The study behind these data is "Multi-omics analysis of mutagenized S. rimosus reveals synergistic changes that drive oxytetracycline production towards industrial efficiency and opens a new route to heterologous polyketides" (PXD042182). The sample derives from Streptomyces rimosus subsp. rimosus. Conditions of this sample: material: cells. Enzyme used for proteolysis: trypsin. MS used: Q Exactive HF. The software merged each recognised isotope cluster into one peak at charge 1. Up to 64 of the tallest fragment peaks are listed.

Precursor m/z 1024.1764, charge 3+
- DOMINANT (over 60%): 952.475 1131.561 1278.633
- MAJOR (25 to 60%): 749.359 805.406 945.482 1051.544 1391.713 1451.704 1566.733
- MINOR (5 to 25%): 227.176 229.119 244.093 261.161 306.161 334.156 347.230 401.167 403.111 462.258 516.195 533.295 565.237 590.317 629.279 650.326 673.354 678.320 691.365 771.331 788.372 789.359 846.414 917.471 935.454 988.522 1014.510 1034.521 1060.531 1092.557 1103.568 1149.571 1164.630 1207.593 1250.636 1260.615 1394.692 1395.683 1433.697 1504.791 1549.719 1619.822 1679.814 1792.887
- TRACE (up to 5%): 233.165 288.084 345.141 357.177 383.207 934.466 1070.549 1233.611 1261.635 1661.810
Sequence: ADGSPHIAPVWFLLDGDDLVFNTGADTVK
Confidence: 0.99
Modifications: none | Molecular formula: C140H208N34O44 | Calculated mass: 3069.5084 Da | Intensity explained: 88% | Cleavages seen: 21 of 28 | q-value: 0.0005 | From protein: Pyridoxamine 5'-phosphate oxidase (SRIMR7_04635, A0ABY3YYT2) | Species: Streptomyces rimosus | Precursor neutral mass: 3069.507 Da
Fragment matches: internal LL 227.176, internal LD 229.119, internal FL-CO 233.165, b3 244.093, internal FL 261.161, internal DGD 288.084, internal WF-CO 306.161, internal WF 334.156, internal TGAD 345.141, y3 347.230, internal PVW 383.207, internal LDGD 401.167, internal DGDD 403.111, y4 462.258, y5 533.295, b6 565.237, y6 590.317, a7 650.326, y7-H2O 673.354, b7 678.320, y7 691.365, b8 749.359, y8 805.406, b9 846.414, y9-H2O 934.466, y9-NH3 935.454, b10 945.482, y9 952.475, y10-NH3 1034.521, y10 1051.544, a11 1103.568, b11 1131.561, y11 1164.630, a12 1250.636, b12-H2O 1260.615, y12-H2O 1261.635, b12 1278.633, b13 1391.713, y13 1394.692, y14-H2O 1433.697, y14 1451.704, b14 1504.791, y15-NH3 1549.719, y15 1566.733, b15 1619.822, y16-H2O 1661.810, y16 1679.814, y17 1792.887